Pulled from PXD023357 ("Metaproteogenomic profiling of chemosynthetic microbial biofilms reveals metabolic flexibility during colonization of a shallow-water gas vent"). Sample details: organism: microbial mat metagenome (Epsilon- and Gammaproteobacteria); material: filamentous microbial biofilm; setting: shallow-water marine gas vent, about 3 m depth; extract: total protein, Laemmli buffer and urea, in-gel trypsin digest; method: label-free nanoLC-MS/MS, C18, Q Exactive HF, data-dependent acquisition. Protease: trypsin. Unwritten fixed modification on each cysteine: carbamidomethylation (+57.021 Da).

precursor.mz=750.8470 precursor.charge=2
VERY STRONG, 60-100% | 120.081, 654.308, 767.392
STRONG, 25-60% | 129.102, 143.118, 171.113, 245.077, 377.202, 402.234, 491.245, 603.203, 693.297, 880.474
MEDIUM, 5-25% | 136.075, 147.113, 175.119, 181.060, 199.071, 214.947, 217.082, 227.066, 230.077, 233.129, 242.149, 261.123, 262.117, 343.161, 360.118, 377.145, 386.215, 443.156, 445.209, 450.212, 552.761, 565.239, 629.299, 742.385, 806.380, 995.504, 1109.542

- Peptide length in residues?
  It has 12 residues.

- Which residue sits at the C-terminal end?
  Lysine [K].

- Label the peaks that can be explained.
  y1+ +K at 147.113 | y3+ +TE at 377.202 | y4+ +N at 491.245 | y5+ +Y at 654.308 | y6+ +I at 767.392 | y7+ +L at 880.474 | y8+ +D at 995.504 | y9+ +N at 1109.542 | b2+ +ED at 245.077 | y1-H2O+ at 129.102 | b2-H2O+ at 227.066 | b5-H2O+ at 603.203 | a2+ at 217.082 | int. ND at 230.077 | int. FN at 262.117 | int. NDL at 343.161 | int. DFN at 377.145 | Imm-F at 120.081 | Imm-Y at 136.075

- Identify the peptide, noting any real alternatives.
  EDFNDLIYNTEK
Reliability: 0.99